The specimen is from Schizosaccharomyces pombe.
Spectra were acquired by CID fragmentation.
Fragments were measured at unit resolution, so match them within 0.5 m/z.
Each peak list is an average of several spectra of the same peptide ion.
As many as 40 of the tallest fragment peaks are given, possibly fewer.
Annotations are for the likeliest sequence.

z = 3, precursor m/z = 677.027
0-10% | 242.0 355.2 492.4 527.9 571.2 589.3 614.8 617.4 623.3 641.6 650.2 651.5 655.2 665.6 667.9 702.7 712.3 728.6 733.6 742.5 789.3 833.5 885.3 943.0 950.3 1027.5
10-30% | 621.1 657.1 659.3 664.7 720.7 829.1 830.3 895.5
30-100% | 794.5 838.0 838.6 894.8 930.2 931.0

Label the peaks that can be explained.
y_5 (712.3) | y_7(2+) +DR (492.4) | y_8(2+) +A (527.9) | y_9(2+) +W (621.1) | y_10(2+) +S (664.7) | y_11(2+) +I (720.7) | y_12(2+) +F (794.5) | y_13(2+) +S (838.0) | y_14(2+) +I (894.8) | y_15(2+) +A (930.2) | b_3 +GLA (242.0) | b_4 +I (355.2) | b_6 +SF (589.3) | b_7 +I (702.7) | b_8 +S (789.3) | b_12(2+) (659.3) | y_13-H2O(2+) (829.1)

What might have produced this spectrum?
GLAISFISWADRFNLYR
Reliability: very high

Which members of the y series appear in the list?
y5, y7, y8, y9, y10, y11, y12, y13, y14 and y15.

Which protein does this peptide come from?
Putative ATP-dependent RNA helicase ste13 (ste13, Q09181), residues 379 to 395.

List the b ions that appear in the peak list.
b3, b4, b6, b7, b8 and b12.